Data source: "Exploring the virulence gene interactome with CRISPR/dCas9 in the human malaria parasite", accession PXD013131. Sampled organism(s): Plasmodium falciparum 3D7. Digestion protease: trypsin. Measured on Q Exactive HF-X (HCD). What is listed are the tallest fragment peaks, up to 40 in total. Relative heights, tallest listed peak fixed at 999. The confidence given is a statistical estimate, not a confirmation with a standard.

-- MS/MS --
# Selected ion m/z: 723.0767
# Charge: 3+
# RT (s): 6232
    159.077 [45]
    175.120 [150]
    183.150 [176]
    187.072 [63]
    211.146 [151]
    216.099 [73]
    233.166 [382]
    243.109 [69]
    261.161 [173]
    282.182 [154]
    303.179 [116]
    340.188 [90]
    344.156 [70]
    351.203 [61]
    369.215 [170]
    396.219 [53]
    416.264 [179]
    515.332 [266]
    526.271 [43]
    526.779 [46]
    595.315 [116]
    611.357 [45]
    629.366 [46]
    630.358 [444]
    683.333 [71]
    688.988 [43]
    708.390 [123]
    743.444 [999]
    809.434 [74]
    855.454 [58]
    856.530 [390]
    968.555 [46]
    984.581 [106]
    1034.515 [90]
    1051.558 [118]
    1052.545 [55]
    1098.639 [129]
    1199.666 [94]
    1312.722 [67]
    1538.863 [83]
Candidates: {"IFPLASPELTNQILDVIQR": "near certain"}
Precursor error: +1.6 ppm
Matched intensity: 82%
Bonds covered: 12 of 18
Protein: H/ACA ribonucleoprotein complex subunit 2 (PF3D7_1123900, Q8IIC4)
Location: 27-45
Measured neutral mass: 2166.208 Da
Order not fixed by the main ion series: I1-F2, P3-S6, P7-L9
Matched peaks: internal-AS = 159.077; y1 = 175.120; internal-PL-CO = 183.150; internal-PL = 211.146; internal-TN = 216.099; a2 = 233.166; internal-NQ = 243.109; b2 = 261.161; internal-PLA = 282.182; y2 = 303.179; internal-PEL = 340.188; internal-TNQ = 344.156; internal-PLAS = 369.215; y3 = 416.264; y4 = 515.332; internal-PLASPE = 595.315; b6-H2O = 611.357; b6 = 629.366; y5 = 630.358; y6 = 743.444; y7 = 856.530; b9 = 968.555; y8 = 984.581; y9 = 1098.639; y13 = 1538.863